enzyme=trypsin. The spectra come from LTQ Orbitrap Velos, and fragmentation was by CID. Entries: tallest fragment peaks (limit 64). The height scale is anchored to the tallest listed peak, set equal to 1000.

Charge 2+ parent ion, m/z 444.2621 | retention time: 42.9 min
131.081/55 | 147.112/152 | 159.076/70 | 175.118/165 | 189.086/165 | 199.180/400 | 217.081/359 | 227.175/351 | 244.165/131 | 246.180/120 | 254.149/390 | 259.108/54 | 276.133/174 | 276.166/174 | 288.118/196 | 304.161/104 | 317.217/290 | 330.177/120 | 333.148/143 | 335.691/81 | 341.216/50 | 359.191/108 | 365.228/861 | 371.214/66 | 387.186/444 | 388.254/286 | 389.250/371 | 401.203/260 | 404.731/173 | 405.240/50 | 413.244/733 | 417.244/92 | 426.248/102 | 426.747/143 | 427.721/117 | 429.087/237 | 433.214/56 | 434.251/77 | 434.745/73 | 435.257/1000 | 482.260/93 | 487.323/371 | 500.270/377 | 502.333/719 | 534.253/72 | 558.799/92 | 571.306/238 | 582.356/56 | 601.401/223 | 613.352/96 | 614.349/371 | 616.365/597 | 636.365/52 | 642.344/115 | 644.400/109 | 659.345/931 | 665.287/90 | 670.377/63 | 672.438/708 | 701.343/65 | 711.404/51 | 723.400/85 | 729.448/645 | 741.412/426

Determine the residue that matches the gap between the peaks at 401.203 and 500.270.
A difference of 99.067 is observed; it matches valine (V), residue mass 99.068.

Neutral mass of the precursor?
A neutral mass of 886.510 Da follows from (m/z − 1.00728) × 2.

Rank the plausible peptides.
1) GTLQ[Deamidated]VAAVK - 99%

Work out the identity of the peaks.
prec-18^2 435.257; y7^2 365.228; y7 729.448; y6 616.365; b8 741.412; b3-18 254.149; b5 500.270; a7 614.349; y5 487.323; y3 317.217; y4 388.254; b4 401.203; b6 571.306; y1 147.112; y5^2 244.165; y2 246.180; b7 642.344; b5-18 482.260; b8-18 723.400; b2 159.076; a2 131.081; int. VAAV 341.216

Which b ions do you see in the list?
b2, b4, b5, b6, b7 and b8.